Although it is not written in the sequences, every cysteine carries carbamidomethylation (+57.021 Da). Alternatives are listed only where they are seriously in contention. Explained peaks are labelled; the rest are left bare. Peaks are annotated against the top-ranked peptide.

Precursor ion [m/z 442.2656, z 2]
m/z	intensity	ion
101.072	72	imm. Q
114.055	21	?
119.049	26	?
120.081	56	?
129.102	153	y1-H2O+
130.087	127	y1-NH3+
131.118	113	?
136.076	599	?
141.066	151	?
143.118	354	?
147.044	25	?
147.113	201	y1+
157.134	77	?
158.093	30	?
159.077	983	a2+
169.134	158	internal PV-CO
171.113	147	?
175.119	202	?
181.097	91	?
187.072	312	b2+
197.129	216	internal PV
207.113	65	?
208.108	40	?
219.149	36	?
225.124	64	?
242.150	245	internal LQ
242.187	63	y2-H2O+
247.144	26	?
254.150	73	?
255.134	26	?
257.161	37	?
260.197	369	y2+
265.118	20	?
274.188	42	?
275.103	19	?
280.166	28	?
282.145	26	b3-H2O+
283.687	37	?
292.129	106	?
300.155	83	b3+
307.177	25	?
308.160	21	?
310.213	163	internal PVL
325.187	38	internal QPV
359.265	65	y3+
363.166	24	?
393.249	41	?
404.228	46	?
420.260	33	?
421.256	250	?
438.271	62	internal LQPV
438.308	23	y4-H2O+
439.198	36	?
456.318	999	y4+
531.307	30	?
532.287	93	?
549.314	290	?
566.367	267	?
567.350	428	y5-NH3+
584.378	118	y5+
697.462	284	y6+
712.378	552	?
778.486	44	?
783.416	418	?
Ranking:
#1 DALQPVLK (99%)
Modifications: none
Elemental formula: C40H70N10O12
Theoretical neutral mass: 882.5175 Da
Precursor mass error: -0.9 ppm
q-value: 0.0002
Measured neutral mass: 882.517 Da
Order taken from the database: D1-A2
Another precursor seems to contribute: VAYQFVR (2+), giving 171.113 (b2+), 175.119 (y1+), 274.188 (y2+), 421.256 (y3+), 549.314 (y4+), 712.378 (y5+), 783.416 (y6+)

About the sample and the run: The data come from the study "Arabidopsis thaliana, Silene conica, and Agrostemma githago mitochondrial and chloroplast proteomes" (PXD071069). The sample: organism: Arabidopsis thaliana; strain: Col-0; material: purified chloroplasts from rosette leaves; time: about 9 weeks after sowing; medium: potting mix, short day (10 h light); extract: PreOmics iST lysis, S-trap tryptic digest. Protease for the digest: trypsin. Instrument used: Q Exactive HF. Fragmentation used: HCD.